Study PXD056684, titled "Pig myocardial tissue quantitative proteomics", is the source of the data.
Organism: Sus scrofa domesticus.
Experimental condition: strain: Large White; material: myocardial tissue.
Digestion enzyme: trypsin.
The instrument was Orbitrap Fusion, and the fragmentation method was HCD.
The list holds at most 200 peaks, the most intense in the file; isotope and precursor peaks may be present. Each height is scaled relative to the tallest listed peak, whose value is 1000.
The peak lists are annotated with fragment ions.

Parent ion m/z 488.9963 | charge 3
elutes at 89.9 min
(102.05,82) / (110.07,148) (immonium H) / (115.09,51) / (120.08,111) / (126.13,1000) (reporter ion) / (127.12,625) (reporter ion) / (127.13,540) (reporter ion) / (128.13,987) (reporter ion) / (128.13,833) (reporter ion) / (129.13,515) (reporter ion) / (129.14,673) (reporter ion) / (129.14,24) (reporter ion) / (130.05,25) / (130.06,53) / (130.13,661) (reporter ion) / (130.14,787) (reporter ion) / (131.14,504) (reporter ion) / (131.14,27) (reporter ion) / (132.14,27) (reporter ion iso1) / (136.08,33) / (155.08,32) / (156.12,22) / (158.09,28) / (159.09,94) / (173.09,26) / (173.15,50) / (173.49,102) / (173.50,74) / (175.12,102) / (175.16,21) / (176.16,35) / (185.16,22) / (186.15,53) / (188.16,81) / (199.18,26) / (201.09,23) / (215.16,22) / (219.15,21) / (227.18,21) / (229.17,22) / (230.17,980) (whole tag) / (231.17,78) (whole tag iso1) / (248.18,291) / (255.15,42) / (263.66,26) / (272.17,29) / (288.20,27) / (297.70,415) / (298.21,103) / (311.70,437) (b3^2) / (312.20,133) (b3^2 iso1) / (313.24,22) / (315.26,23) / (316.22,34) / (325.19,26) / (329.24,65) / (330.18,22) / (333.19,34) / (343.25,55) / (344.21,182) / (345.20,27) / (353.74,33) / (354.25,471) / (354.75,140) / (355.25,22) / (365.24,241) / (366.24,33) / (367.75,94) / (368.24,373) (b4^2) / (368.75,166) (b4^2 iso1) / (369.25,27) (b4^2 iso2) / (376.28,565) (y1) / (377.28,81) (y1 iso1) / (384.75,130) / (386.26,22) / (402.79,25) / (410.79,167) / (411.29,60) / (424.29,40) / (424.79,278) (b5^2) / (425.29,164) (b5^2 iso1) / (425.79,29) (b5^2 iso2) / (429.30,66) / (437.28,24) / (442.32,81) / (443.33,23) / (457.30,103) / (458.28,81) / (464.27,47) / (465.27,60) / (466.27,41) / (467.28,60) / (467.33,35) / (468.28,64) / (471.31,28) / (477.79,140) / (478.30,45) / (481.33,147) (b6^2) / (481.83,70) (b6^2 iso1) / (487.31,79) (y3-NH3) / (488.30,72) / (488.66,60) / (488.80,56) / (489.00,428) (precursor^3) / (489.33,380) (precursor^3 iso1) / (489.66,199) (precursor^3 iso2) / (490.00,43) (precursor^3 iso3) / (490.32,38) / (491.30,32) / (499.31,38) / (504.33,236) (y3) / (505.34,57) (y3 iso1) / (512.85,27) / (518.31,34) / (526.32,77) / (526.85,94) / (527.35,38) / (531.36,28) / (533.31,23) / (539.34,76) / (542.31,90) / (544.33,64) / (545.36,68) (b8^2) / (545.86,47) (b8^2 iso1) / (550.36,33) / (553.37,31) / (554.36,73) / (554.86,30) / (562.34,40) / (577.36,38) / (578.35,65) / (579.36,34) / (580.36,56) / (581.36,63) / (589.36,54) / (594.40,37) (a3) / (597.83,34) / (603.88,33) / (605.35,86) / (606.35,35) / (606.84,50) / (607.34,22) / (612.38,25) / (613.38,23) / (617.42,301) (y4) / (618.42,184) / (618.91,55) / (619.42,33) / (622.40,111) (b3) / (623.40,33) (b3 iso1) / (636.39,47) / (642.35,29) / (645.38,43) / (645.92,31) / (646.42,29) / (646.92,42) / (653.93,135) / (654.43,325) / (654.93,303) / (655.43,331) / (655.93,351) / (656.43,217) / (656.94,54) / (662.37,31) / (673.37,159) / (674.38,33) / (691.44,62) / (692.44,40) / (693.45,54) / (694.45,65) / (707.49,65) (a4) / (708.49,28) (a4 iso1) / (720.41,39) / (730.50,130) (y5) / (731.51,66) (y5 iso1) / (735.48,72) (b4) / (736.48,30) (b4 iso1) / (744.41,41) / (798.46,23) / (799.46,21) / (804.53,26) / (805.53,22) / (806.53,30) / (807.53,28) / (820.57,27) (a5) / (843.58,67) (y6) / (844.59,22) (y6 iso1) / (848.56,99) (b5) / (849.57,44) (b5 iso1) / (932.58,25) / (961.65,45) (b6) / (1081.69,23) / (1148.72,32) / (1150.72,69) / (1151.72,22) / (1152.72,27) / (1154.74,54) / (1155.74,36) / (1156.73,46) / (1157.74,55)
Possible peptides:
* (+229.16)-RHVLLLAGK(+229.16), probability 0.95
Precursor error: -2.4 ppm
Explained intensity: 58%
Peptide ends: one end was not made by the enzyme
Order not shown by the fragments: R1-V3, A7-G8